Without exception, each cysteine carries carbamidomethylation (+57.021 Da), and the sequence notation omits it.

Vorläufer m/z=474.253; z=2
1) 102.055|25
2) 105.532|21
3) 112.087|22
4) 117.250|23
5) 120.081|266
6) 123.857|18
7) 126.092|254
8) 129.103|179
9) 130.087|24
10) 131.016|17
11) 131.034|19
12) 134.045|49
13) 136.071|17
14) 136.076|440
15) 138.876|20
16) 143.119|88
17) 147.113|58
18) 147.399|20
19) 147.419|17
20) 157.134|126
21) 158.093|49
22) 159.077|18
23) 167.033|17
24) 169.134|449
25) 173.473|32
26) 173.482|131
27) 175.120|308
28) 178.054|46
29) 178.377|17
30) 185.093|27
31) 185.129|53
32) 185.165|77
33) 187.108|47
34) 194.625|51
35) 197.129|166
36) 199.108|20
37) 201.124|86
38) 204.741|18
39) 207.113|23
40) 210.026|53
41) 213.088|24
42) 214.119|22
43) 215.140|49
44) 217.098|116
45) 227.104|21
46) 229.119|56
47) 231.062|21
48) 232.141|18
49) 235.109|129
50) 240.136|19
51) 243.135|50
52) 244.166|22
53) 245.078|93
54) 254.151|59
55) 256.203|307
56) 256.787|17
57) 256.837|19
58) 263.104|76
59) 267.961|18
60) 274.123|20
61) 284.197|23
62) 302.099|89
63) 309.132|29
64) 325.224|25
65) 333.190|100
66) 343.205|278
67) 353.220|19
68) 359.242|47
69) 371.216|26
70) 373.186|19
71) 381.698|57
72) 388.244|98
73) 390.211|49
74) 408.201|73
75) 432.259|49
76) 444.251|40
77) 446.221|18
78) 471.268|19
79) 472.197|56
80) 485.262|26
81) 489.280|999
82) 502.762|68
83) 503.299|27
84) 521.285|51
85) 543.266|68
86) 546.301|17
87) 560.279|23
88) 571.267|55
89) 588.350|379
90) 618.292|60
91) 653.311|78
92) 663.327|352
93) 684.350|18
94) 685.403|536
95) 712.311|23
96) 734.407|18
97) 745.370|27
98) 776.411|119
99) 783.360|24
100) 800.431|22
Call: FDPVGVASR - 99%
Modified residues: none
Molecular formula: C42H66N12O13
Calculated mass: 946.4872 Da
Backbone bonds with an ion: 7 of 8
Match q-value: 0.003
Taxon: Nitratidesulfovibrio vulgaris
Measured neutral mass: 946.491 Da
Stretches of unproven order: A7-S8
Annotation: imm. R-NH3 = 112.09, imm. F = 120.08, y1-NH3 = 158.09, y1 = 175.12, a2 = 235.11, internal PVG = 254.15, b2 = 263.10, y3 = 333.19, y7++ = 343.21, internal PVGV = 353.22, y4 = 432.26, y5-H2O = 471.27, y5 = 489.28, y6 = 588.35, y7 = 685.40, y8 = 800.43

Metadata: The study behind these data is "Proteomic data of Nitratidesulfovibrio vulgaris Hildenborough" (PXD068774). Species sampled: Nitratidesulfovibrio vulgaris str. Hildenborough. Sample conditions: strain: Hildenborough DSM 644; material: whole cell pellet; treatment: no sulfamethoxazole; dose: 0 µM; medium: hydrogen, acetate, sulfate; time: day 31, late stationary phase; extract: tryptic digest of crude extract. For digestion, trypsin was used. Instrument: Orbitrap Fusion; fragmentation: HCD.